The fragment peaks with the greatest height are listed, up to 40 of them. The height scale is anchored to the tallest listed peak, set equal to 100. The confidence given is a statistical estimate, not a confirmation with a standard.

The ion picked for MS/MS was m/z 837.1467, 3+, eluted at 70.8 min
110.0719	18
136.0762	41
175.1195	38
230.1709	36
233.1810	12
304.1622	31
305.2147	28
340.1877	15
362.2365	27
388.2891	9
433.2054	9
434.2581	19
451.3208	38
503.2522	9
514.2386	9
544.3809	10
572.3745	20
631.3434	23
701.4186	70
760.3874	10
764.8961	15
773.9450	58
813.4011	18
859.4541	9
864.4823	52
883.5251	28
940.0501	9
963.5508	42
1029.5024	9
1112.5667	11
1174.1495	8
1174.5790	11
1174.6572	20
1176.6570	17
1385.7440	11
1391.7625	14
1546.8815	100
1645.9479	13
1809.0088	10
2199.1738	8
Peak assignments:
136.0762 Imm-Y
175.1195 y1
304.1622 y2
305.2147 cleaved tag
340.1877 int(PLE)
362.2365 b1
433.2054 y3
503.2522 int(PLEY)
544.3809 a3
572.3745 b3
631.3434 y5
701.4186 b4
760.3874 y6
773.9450 y11^2+
859.4541 y7
864.4823 b5
940.0501 b12^2+
963.5508 b6
1546.8815 y11
1645.9479 y12
1809.0088 y13
Leading candidate: (tmtpro)-GPLEYVPSAK(tmtpro)VEVVEER
ID confidence: confident
Runners-up: none
Elemental formula: C101[13C]14H187N23[15N]4O34 | Mass error: +3.9 ppm | Cleavages seen: 11 of 16 | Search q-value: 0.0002 | Protein match: Major vault protein (Mvp, Q9EQK5) | Residues: 361-377 | Neutral mass: 2508.418 Da | Order not shown by the fragments: P2-L3, P7-K10

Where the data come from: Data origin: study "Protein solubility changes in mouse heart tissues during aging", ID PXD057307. The sample was sourced from Mus musculus. Recorded for this sample: material: heart tissue; fraction: 40. Proteins were proteolysed with trypsin. Instrument and fragmentation method: Q Exactive HF, HCD.